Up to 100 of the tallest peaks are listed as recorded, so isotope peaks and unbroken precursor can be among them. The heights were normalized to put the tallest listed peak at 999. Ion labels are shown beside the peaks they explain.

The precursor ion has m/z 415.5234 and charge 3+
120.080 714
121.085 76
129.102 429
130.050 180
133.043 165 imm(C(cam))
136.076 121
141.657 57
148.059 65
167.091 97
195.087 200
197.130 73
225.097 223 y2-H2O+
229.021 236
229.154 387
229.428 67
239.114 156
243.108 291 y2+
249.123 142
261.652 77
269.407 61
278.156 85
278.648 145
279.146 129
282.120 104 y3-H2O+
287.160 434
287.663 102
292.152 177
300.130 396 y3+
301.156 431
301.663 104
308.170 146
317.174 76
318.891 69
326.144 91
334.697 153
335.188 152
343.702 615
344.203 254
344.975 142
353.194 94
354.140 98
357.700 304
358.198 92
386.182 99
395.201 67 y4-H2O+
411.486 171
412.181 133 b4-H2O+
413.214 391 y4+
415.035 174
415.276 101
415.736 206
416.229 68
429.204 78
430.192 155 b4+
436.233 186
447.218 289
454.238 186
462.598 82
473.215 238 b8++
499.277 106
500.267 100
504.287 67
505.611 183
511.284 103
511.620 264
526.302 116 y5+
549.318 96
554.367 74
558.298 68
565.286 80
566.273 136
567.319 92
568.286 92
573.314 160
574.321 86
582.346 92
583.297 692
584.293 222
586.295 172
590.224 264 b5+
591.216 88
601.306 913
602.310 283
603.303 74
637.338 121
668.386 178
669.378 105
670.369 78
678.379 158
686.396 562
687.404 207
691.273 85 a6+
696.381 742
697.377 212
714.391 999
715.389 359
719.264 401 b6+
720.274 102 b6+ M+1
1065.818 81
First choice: KGDEC[+57.0215]ELLGHS
Probability correct: 99%
Also possible: nothing close
Monoisotopic mass: 1243.5503 Da
Precursor mass error: -1.5 ppm
Intensity explained: 16%
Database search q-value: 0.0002
Source protein: Elongation factor Tu, mitochondrial (TUFM, P49411)
Species: Homo sapiens
Measured neutral mass: 1243.548 Da

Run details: The biological material was derived from Homo sapiens. Conditions of this sample: material: frontal cortex; clinical group: Alzheimer's disease. The sample was digested using Lys-N. Mass spectrometer Orbitrap Eclipse, fragmentation HCD.